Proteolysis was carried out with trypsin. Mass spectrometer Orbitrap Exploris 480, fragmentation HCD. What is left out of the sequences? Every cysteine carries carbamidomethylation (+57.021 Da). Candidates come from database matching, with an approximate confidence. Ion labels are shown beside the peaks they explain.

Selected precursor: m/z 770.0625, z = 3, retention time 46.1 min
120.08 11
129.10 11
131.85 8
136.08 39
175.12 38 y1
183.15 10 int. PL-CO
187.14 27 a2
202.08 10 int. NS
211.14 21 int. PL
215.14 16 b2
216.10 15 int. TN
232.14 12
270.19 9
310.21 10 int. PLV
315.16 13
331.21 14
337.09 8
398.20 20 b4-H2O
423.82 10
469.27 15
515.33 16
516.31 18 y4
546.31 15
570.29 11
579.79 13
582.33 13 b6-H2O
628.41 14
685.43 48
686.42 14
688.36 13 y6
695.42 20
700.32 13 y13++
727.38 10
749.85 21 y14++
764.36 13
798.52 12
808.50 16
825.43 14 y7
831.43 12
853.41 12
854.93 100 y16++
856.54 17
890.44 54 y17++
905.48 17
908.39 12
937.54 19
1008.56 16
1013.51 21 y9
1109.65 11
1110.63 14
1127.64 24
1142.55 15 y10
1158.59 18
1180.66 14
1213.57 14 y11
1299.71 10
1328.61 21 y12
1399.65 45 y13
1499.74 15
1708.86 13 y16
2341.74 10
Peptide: LTNSLAPLVADAESTHGDLLDR
Confidence in the match: 0.99
Elemental formula: C98H162N28O36 | Mass error: -2.2 ppm | Share of listed intensity explained: 49% | Backbone bonds with an ion: 13 of 21 | Neutral mass: 2307.166 Da | Stretches of unproven order: L1-T2, N3-L5, P7-L8, S14-T15, G17-D18, L19-D21